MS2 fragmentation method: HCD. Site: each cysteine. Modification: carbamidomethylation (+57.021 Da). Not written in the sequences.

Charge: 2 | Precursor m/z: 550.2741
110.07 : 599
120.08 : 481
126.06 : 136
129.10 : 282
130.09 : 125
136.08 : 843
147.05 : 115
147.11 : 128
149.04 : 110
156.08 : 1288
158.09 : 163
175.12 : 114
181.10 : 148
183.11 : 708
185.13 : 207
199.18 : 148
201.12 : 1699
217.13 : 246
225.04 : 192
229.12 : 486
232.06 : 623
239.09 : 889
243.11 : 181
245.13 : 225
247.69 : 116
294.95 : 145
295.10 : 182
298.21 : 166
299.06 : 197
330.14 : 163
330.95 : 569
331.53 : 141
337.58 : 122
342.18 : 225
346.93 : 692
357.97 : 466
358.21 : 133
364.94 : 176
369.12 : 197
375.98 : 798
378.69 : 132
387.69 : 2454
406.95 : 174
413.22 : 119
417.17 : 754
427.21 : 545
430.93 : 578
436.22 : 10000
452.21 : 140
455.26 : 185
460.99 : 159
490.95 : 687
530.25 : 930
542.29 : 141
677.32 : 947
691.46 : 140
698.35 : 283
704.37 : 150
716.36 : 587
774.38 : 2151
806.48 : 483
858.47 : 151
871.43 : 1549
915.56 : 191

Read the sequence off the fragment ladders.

With a charge of 2+, the precursor at m/z 550.2741 amounts to 1098.534 Da as a neutral molecule.

With water plus a proton (19.018) as the starting point, the y ladder from the C-terminus reads:
y1 156.08: +137.06 = H
y2 243.11: +87.03 = S
y3 330.14: +87.03 = S
y4 417.17: +87.03 = S
y5 530.25: +113.08 = L/I
y6 677.32: +147.07 = F
y7 774.38: +97.06 = P
y8 871.43: +97.05 = P
Last y ion to whole peptide (MH+): 228.11 = a gap, perhaps D + L/I, or E + V, or M + P

From these steps alone: [228.11]PPFLSSSH. L = Leu or Ile.

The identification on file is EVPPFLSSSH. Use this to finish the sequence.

228.11 = EV (calculated 228.111)
Calculated mass 1098.535 Da; observed 1098.534 Da.

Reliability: very strong, 99%
Fragment matches: y1 (156.08), y2 (243.11), y3 (330.14), y4 (417.17), y5 (530.25), y6 (677.32), y7 (774.38), y7(2+) (387.69), y8 (871.43), y8(2+) (436.22), b2 (229.12), y7-H2O(2+) (378.69), y8-H2O(2+) (427.21), a2 (201.12), PF-CO internal (217.13), PF internal (245.13), PPF internal (342.18), PFL internal (358.21), PPFL internal (455.26), PPFLS internal (542.29), immonium H (110.07), immonium F (120.08)